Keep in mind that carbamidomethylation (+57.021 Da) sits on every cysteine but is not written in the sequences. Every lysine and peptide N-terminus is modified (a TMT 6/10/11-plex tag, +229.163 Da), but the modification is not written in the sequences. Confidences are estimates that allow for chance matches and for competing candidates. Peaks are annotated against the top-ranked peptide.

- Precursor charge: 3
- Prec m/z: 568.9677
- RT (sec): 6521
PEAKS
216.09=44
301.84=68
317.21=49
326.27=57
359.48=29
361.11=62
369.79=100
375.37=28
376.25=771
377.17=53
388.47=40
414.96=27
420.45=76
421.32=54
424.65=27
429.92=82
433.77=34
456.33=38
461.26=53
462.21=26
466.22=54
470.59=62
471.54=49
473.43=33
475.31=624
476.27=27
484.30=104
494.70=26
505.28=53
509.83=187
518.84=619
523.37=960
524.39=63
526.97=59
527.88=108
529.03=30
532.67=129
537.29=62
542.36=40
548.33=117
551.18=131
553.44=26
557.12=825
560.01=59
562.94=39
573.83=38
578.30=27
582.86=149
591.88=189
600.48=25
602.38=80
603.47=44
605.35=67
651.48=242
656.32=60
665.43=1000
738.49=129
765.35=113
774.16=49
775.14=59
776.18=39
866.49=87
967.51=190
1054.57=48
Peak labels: 376.25 is y1, 523.37 is y2, 651.48 is y3, 326.27 is y3++, 738.49 is y4, 369.79 is y4++, 420.45 is y5++, 551.18 is y7++, 605.35 is b3, 765.35 is b4, 866.49 is b5, 433.77 is b5++, 967.51 is b6, 484.30 is b6++, 1054.57 is b7, 527.88 is b7++, 591.88 is b8++, 665.43 is b9++, 475.31 is b6-H2O++, 518.84 is b7-H2O++, 582.86 is b8-H2O++, 377.17 is y1 13C, 524.39 is y2 13C
Proposed sequence: MMLCTTSQFK, probability 99%
Modified residues: only the fixed ones
Precursor mass error: -0.1 ppm
Matched intensity: 67%
Bonds covered: 7 of 9
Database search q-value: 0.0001
Protein match: CWF19-like protein 1 (CWF19L1, Q69YN2)
Protein positions: 138-147
Precursor neutral mass: 1703.881 Da
Order not shown by the fragments: M1-L3

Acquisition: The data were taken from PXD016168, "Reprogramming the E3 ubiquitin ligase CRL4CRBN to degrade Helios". The material is from Homo sapiens. Experimental condition: run type: fraction series; strain: Jurkat; material: cells; health: T-cell acute lymphoblastic leukemia cell line; time: 4 hours; tmt channels: vehicle (DMSO) x3, ALV1 1 µM, ALV2 1 µM; fraction: 11. The protein sample was treated with trypsin for digestion. Spectra from Orbitrap Fusion Lumos, fragmentation method CID. Expect fragment mass errors of up to 0.5 m/z.